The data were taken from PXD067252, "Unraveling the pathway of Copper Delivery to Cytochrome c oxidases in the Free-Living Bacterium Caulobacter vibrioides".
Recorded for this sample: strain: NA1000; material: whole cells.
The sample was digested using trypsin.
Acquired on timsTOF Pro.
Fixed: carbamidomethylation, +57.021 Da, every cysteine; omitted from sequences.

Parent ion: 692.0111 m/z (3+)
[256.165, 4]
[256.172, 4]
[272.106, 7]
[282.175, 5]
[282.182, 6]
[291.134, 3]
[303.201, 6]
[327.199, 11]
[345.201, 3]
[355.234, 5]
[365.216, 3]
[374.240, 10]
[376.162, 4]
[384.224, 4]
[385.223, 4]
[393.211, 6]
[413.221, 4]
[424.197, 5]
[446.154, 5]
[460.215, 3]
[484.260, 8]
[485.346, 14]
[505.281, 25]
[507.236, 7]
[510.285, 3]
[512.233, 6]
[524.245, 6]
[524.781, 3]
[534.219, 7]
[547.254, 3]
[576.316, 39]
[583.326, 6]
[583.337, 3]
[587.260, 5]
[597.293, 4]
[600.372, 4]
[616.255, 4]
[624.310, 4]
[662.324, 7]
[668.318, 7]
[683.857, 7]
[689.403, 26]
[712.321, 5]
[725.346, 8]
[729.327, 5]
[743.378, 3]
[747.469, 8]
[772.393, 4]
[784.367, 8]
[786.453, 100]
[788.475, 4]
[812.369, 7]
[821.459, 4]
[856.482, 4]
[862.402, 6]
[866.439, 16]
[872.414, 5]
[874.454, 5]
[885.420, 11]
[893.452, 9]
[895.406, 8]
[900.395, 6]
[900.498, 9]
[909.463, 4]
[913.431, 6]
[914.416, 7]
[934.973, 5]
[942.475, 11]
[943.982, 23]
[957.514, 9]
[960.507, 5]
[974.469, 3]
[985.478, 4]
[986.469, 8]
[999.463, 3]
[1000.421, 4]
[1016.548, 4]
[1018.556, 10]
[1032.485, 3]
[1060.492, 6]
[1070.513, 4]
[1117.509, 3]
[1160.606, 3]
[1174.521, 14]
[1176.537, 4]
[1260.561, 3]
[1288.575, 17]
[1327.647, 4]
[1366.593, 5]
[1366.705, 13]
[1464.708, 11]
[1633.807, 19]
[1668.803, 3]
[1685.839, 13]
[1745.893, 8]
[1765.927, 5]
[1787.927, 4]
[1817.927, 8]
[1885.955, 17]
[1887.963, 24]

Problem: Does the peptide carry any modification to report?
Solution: The answer is no.

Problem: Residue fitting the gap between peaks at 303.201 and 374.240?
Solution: A difference of 71.039 is observed; it matches alanine (A), residue mass 71.037.

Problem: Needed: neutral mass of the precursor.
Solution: 2073.011 Da, where the mass equals 3 times (m/z − 1.00728).

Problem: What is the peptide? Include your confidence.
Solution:
1) GMTVAAHGSTFGGNPLAMAVGK [confident]

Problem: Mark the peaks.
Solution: 272.106 = b3-H2O, 282.182 = PLA internal, 303.201 = y3, 345.201 = y7 2+, 374.240 = y4, 376.162 = FGGN internal, 385.223 = y8-NH3 2+, 413.221 = PLAM internal, 484.260 = PLAMA internal, 505.281 = y5, 576.316 = y6, 583.326 = PLAMAV internal, 668.318 = b7, 689.403 = y7, 725.346 = b8, 772.393 = y16 2+, 786.453 = y8, 812.369 = b9, 885.420 = a10, 895.406 = b10-H2O, 900.498 = y9, 913.431 = b10, 934.973 = y20-NH3 2+, 957.514 = y10, 1060.492 = b11, 1117.509 = b12, 1174.521 = b13, 1288.575 = b14, 1668.803 = y18-NH3, 1685.839 = y18, 1885.955 = y20